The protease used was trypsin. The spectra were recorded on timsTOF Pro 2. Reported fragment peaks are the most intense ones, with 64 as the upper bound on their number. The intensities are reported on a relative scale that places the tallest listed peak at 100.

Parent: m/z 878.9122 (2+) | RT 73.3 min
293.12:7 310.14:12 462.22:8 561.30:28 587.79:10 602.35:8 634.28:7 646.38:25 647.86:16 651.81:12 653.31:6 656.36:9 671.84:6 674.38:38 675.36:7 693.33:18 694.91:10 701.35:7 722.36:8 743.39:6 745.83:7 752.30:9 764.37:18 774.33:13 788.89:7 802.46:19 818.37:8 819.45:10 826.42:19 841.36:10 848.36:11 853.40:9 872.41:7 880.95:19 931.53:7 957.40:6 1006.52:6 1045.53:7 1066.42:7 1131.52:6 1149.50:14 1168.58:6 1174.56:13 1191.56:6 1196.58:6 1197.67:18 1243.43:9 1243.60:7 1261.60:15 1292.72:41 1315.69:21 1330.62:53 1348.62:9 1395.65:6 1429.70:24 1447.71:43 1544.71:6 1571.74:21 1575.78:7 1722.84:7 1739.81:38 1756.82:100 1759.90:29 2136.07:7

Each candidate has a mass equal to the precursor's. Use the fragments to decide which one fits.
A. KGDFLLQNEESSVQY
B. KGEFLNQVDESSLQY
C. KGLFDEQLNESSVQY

KGDFLLQNEESSVQY, labeled A. The b and y ion matches total 13 for A, 5 for B and 10 for C.

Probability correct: 99%
Peak labels: [(310.14, "y2"), (561.30, "b5"), (587.79, "b10²⁺"), (674.38, "b6"), (802.46, "b7"), (841.36, "y7"), (1045.53, "b9"), (1066.42, "y9-NH3"), (1174.56, "b10"), (1243.60, "b11-H2O"), (1261.60, "b11"), (1330.62, "b12-H2O"), (1348.62, "b12"), (1429.70, "b13-H2O"), (1447.71, "b13"), (1571.74, "y13"), (1575.78, "b14")]